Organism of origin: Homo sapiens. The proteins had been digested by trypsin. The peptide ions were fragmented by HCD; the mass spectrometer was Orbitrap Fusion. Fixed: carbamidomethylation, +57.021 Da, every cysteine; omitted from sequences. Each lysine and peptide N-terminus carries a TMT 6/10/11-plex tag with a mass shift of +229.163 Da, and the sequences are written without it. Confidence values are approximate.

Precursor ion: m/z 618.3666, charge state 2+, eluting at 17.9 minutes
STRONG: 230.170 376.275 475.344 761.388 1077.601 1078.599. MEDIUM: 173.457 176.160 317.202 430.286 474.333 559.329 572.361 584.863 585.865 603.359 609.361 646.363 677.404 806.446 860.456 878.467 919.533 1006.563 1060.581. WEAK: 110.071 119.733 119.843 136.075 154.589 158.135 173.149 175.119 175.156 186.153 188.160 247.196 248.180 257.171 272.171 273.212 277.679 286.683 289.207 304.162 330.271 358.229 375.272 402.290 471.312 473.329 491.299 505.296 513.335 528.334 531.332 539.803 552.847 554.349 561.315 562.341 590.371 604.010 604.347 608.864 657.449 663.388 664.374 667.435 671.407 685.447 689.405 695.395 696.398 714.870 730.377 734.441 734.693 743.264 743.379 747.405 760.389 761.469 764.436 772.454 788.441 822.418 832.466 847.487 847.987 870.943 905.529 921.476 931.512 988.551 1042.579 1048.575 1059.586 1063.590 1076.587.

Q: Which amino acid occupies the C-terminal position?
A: Residue: lysine (K).

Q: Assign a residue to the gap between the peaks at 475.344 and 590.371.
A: The gap comes to 115.027. The residue that fits is aspartate (D), residue mass 115.027.

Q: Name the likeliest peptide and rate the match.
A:
1. SLESDVK: confident

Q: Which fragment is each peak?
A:
* 230.170 = intact tag
* 289.207 = a_1
* 317.202 = b_1
* 376.275 = y_1
* 402.290 = a_2
* 430.286 = b_2
* 475.344 = y_2
* 531.332 = a_3
* 559.329 = b_3
* 572.361 = y_3-H2O
* 590.371 = y_3
* 609.361 = prec-H2O++
* 646.363 = b_4
* 677.404 = y_4
* 743.379 = b_5-H2O
* 761.388 = b_5
* 788.441 = y_5-H2O
* 806.446 = y_5
* 832.466 = a_6
* 860.456 = b_6
* 919.533 = y_6

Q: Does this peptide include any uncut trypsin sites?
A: Missed sites: 0.